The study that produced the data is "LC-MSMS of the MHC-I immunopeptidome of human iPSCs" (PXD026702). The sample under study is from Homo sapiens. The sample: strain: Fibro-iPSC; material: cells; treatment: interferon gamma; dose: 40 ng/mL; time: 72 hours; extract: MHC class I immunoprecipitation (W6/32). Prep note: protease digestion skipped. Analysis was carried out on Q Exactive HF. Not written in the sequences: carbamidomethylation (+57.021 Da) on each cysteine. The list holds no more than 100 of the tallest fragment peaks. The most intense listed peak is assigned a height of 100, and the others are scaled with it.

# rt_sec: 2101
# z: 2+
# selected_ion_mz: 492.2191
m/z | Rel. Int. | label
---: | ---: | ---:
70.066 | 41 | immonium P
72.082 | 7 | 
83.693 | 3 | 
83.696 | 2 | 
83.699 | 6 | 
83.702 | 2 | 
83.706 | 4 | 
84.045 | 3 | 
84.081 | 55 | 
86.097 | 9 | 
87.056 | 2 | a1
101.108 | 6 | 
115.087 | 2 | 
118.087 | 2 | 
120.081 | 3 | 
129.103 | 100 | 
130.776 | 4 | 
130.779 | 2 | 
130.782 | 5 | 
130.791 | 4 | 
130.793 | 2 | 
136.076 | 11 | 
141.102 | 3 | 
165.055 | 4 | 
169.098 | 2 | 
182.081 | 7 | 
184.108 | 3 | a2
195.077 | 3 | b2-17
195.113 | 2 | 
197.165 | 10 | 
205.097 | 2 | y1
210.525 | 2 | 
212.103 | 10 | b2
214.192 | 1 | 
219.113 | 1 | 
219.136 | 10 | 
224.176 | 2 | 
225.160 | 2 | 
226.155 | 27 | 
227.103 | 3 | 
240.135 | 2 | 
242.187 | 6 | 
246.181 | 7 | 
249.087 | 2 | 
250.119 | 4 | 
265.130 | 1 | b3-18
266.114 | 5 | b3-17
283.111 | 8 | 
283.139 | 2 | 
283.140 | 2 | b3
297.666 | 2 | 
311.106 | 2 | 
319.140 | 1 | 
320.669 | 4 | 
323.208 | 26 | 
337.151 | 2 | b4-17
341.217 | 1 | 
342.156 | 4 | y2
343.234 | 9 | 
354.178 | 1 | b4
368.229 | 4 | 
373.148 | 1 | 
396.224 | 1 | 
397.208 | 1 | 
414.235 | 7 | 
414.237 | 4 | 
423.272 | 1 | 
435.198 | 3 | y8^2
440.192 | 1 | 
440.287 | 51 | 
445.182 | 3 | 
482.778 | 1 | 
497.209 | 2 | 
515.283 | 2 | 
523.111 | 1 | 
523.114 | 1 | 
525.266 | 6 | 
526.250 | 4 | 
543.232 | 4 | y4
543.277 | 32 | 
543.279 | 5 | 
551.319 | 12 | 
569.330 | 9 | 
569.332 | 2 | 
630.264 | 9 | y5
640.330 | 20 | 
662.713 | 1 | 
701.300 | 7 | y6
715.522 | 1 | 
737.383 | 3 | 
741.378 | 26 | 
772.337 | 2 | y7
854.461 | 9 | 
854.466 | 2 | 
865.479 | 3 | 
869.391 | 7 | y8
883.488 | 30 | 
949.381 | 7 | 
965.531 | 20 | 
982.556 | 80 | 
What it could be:
1. NPAASSNHW 90%
Modified residues: none | Precursor error: -2.1 ppm | Species: Homo sapiens | Order not shown by the fragments: S6-N7
Further peaks fit a co-eluting peptide: KIGDEPPKV [z=2] - y1 118.087, b2 242.187, y2 246.181, y3 343.234, b4 414.235, y4 440.287, b5 543.277, y5 569.330, b6 640.330, b7 737.383, y7 741.378, y8 854.461, b8 865.479